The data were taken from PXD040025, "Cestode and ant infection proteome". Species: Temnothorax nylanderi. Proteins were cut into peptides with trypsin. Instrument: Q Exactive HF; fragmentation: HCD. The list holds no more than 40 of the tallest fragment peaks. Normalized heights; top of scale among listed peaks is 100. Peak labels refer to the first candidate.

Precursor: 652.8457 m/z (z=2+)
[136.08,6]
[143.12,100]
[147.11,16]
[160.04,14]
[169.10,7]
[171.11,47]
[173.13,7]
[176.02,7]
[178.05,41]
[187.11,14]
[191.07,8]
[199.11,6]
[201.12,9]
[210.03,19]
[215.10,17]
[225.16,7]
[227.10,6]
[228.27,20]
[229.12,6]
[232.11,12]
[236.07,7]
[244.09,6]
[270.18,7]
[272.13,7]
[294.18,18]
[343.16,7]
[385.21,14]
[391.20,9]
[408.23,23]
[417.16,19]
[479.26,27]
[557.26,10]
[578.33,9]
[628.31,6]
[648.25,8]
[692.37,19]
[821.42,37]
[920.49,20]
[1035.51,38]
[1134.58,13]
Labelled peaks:
143.12 a2
147.11 y1
171.11 b2
187.11 internal VD-CO
201.12 internal VE-CO
215.10 internal VD
229.12 internal VE
244.09 internal EN
270.18 b3
294.18 y2
343.16 internal VEN
385.21 b4
391.20 y3-NH3
408.23 y3
479.26 y4
578.33 y5
692.37 y6
821.42 y7
920.49 y8
1035.51 y9
1134.58 y10
Proposed sequence: GIVDVENVANFK (confidence 99%)
Mods: none
Calculated monoisotopic mass: 1303.6772 Da
Error: -0.3 ppm
Bond coverage: 10 of 11
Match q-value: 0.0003
Observed mass: 1303.677 Da
Order not shown by the fragments: G1-I2